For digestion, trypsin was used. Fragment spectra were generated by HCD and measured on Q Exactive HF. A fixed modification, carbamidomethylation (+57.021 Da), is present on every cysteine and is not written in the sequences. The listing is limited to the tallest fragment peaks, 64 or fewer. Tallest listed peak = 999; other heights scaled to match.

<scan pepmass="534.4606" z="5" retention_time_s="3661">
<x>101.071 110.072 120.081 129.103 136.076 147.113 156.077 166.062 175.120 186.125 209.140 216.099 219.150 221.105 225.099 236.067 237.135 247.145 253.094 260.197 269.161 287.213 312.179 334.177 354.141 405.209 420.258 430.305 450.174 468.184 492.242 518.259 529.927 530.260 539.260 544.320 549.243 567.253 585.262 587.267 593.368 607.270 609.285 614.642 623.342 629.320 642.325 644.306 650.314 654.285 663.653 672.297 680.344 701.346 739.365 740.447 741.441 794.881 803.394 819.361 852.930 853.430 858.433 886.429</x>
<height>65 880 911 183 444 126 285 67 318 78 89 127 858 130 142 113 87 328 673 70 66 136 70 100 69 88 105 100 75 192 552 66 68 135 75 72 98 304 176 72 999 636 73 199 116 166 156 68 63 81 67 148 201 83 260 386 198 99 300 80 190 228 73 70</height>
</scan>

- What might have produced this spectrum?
  DHTNVLM(+15.99)HVQGYFRPHIDSTER
Confidence in the match: confident
Other candidates: none

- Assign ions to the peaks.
  y1 175.120
y3 405.209
y4 492.242
y5 607.270
y10(2+) 629.320
y12(2+) 739.365
y13(2+) 803.394
y14(2+) 852.930
y15(3+) 614.642
y16(3+) 663.653
y17(3+) 701.346
b2 253.094
b3 354.141
b4 468.184
b5 567.253
b6 680.344
b16(3+) 650.314
y13-NH3(2+) 794.881
b4-H2O 450.174
b5-H2O 549.243
a2 225.099
a5 539.260
internal HV-CO 209.140
internal TN 216.099
internal HV 237.135
Imm-Q 101.071
Imm-H 110.072
Imm-F 120.081
Imm-Y 136.076
y14(2+) 13C 853.430

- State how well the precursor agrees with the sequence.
  Error in ppm: +2.0 (calculated m/z 534.4595).

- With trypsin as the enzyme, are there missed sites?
  Missed cleavages: none.